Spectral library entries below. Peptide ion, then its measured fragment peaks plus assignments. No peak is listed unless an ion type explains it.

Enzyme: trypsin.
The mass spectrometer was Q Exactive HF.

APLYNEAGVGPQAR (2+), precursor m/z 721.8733
• (136.075; 36.77) <Y immonium>
• (141.102; 63.62) <a2>
• (158.092; 6.51) <y1-17>
• (169.097; 100.00) <b2>
• (175.119; 26.44) <y1>
• (246.155; 10.06) <y2>
• (258.108; 70.70) <internal-EAG>
• (264.170; 14.16) <b3-18>
• (282.180; 32.71) <b3>
• (283.139; 7.04) <internal-GPQ>
• (297.156; 7.09) <internal-PQA>
• (374.208; 18.88) <internal-PLY>
• (407.157; 7.50) <internal-YNE>
• (417.249; 15.88) <a4>
• (445.246; 12.66) <b4>
• (454.241; 13.04) <y4-17>
• (471.272; 10.60) <y4>
• (488.251; 9.60) <internal-PLYN>
• (511.262; 21.61) <y5-17>
• (528.290; 58.69) <y5>
• (627.355; 11.71) <y6>
• (684.379; 71.53) <y7>
• (738.393; 5.94) <y8-17>
• (755.414; 83.64) <y8>
• (866.438; 7.43) <y9-18>
• (884.453; 41.33) <y9>
• (998.499; 76.81) <y10>
• (1144.543; 6.26) <y11-17>
• (1161.559; 62.60) <y11>
• (1274.644; 26.17) <y12>
Assignment confidence: 99%

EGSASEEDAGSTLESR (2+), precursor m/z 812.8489
• (159.077; 21.29) <a2>
• (175.119; 38.96) <y1>
• (187.071; 25.93) <b2>
• (189.088; 14.31) <internal-ST>
• (199.071; 28.71) <internal-SE-18>
• (217.082; 25.95) <internal-SE>
• (256.091; 41.50) <b3-18>
• (262.150; 69.73) <y2>
• (327.131; 18.33) <b4-18>
• (345.140; 19.59) <b4>
• (391.195; 18.60) <y3>
• (605.323; 28.27) <y5>
• (692.355; 24.60) <y6>
• (749.372; 97.66) <y7>
• (820.414; 100.00) <y8>
• (1193.514; 21.07) <y11>
• (1280.557; 40.09) <y12>
Assignment confidence: 99%

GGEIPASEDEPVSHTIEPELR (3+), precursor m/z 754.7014
• (175.119; 34.84) <y1>
• (216.098; 53.56) <a3>
• (238.120; 11.98) <internal-PAS-18>
• (244.093; 100.00) <b3>
• (256.129; 15.01) <internal-PAS>
• (288.203; 36.43) <y2>
• (329.184; 16.55) <a4>
• (357.175; 19.03) <b4>
• (413.202; 11.11) <internal-EPVS>
• (417.246; 10.93) <y3>
• (497.270; 14.83) <y4-17>
• (500.196; 20.64) <internal-PASED>
• (514.302; 54.00) <y4>
• (525.267; 18.08) <b6>
• (643.332; 12.72) <y5>
• (756.425; 20.42) <y6>
• (857.466; 29.03) <y7>
• (994.517; 16.13) <y8>
• (1065.507; 14.86) <y19-18(2+)>
• (1081.554; 19.68) <y9>
• (1277.679; 24.58) <y11>
Assignment confidence: 99%

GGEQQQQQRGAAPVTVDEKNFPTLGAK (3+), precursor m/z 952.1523
• (120.081; 5.31) <F immonium>
• (129.065; 8.83) <internal-GA>
• (129.102; 67.43) <y1-18>
• (130.086; 18.65) <y1-17>
• (147.112; 24.57) <y1>
• (169.097; 5.76) <internal-AP>
• (169.133; 35.79) <internal-PV-28>
• (171.112; 9.79) <internal-LG>
• (181.097; 6.14) <internal-PT-18>
• (187.070; 7.33) <internal-GE>
• (197.127; 19.81) <internal-PV>
• (199.107; 8.24) <internal-PT>
• (201.123; 13.34) <y2-17>
• (218.149; 14.05) <y2>
• (240.096; 19.91) <internal-EQ-18>
• (240.133; 12.84) <internal-AAP>
• (244.091; 19.08) <b3>
• (257.123; 11.35) <internal-QQ>
• (258.107; 7.92) <internal-EQ>
• (275.170; 41.70) <y3>
• (280.164; 27.12) <internal-PVT-18>
• (298.175; 23.27) <internal-PVT>
• (316.151; 8.42) <internal-TVD>
• (354.139; 5.54) <b4-18>
• (369.212; 7.04) <internal-APVT>
• (372.150; 13.98) <b4>
• (388.256; 20.84) <y4>
• (413.221; 6.80) <internal-QQR>
• (483.184; 6.41) <b5-17>
• (489.302; 7.80) <y5>
• (500.207; 10.24) <b5>
• (512.269; 11.68) <internal-PVTVD>
• (568.347; 8.39) <y6-18>
• (586.355; 100.00) <y6>
• (611.244; 5.10) <b6-17>
• (710.369; 6.93) <y13(2+)>
• (733.429; 30.00) <y7>
• (808.436; 6.02) <y15(2+)>
• (847.465; 44.90) <y8>
• (975.550; 15.14) <y9>
• (977.524; 4.95) <y19-17(2+)>
• (1040.486; 5.57) <b9>
• (1104.605; 15.50) <y10>
• (1140.543; 6.39) <a11>
• (1168.547; 15.04) <b11>
• (1201.599; 5.55) <y11-18>
• (1202.586; 5.71) <y11-17>
• (1211.580; 34.20) <a12>
• (1219.626; 24.22) <y11>
• (1222.557; 8.40) <b12-17>
• (1239.578; 57.52) <b12>
• (1318.683; 11.33) <y12>
• (1319.689; 11.85) <y12 iso1>
• (1419.751; 15.17) <y13>
• (1435.705; 7.14) <b14>
• (1436.703; 7.36) <b14 iso1>
• (1615.837; 9.66) <y15>
• (1750.821; 9.67) <b17>
Assignment confidence: 99%